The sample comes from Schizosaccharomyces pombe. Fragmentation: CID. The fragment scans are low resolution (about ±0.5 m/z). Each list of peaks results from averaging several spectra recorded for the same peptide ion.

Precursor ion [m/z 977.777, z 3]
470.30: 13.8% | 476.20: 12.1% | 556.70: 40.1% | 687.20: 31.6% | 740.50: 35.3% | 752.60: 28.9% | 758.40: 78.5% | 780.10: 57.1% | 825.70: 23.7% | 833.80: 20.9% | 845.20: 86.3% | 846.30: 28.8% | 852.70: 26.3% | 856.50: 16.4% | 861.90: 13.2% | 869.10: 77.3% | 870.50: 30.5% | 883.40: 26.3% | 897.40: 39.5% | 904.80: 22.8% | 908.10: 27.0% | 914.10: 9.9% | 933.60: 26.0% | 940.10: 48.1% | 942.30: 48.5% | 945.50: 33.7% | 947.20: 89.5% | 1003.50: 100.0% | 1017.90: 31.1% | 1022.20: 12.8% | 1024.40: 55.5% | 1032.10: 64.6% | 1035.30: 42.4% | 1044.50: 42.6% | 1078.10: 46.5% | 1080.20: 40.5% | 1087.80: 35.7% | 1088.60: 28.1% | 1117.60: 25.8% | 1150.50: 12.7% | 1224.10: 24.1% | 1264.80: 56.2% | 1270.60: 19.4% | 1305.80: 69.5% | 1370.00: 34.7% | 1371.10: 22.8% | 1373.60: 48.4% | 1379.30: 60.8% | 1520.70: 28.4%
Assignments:
758.40  y6
845.20  y7
1003.50  y9
1150.50  y10
1264.80  y11
780.10  y13++
908.10  y16++
1032.10  y18++
940.10  y25+++
1117.60  b10
1373.60  b13
687.20  b13++
1520.70  b14
1087.80  b20++
1305.80  b24++
1379.30  b25++
825.70  b15-H2O++
846.30  y7 M+1
Top hit: NSVFHNAVTFANAFM(ox)NFGTSSDSFFR 90%
Calculated monoisotopic mass: 2930.3082 Da
Share of listed intensity explained: 47%
Bonds covered: 12 of 25
Protein: 26S proteasome regulatory subunit rpn2 (rpn2, O74762)
Location: 344-369
Organism: Schizosaccharomyces pombe